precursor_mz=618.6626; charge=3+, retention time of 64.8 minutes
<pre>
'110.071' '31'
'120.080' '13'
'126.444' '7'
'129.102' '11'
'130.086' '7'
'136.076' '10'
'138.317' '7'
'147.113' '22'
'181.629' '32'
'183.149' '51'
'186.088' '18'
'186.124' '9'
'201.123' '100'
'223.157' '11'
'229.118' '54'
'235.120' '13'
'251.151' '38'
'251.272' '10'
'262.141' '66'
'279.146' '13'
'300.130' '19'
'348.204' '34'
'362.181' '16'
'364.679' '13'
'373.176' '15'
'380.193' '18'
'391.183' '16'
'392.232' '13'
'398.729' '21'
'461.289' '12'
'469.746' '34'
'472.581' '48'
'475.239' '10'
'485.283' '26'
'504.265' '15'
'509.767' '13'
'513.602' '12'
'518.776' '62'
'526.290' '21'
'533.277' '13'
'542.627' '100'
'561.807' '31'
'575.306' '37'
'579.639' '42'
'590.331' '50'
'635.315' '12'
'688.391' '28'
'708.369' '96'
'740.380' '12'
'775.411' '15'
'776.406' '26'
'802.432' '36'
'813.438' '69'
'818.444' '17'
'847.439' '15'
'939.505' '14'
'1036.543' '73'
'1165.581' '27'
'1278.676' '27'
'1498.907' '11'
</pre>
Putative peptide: VEPIHLEPHNLALEDK (confidence 0.99)
Modified residues: none; Chemical formula: C83H132N22O26; Calculated mass: 1852.9683 Da; Mass error: -1.3 ppm; Backbone bonds with an ion: 12 of 15; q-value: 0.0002; Observed mass: 1852.966 Da; Specificity: one end was not made by the enzyme
Peak annotations: 110.071 is imm(H), 129.102 is y1-H2O, 130.086 is y1-NH3, 147.113 is y1, 201.123 is a2, 223.157 is IH-CO internal, 229.118 is b2, 235.120 is PH internal, 251.151 is IH internal, 262.141 is y2, 348.204 is PIH internal, 362.181 is HLE-H2O internal, 373.176 is y3-H2O, 380.193 is HLE internal, 391.183 is y3, 461.289 is PIHL internal, 504.265 is y4, 509.767 is y9-H2O^2+, 518.776 is y9^2+, 542.627 is y14^3+, 575.306 is y5, 590.331 is PIHLE internal, 688.391 is y6, 708.369 is y12^2+, 802.432 is y7, 813.438 is y14^2+, 818.444 is b7, 1036.543 is y9, 1165.581 is y10, 1278.676 is y11

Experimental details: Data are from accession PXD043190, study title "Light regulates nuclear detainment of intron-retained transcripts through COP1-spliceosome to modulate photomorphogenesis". Organism(s): Arabidopsis thaliana. Experimental condition: genotype: DCS2 overexpression (YFP tag); treatment: immunoprecipitation bait DCS2 (YFP tag). Peptides were generated by digestion with trypsin. The peptide ions were fragmented by HCD; the mass spectrometer was Orbitrap Fusion.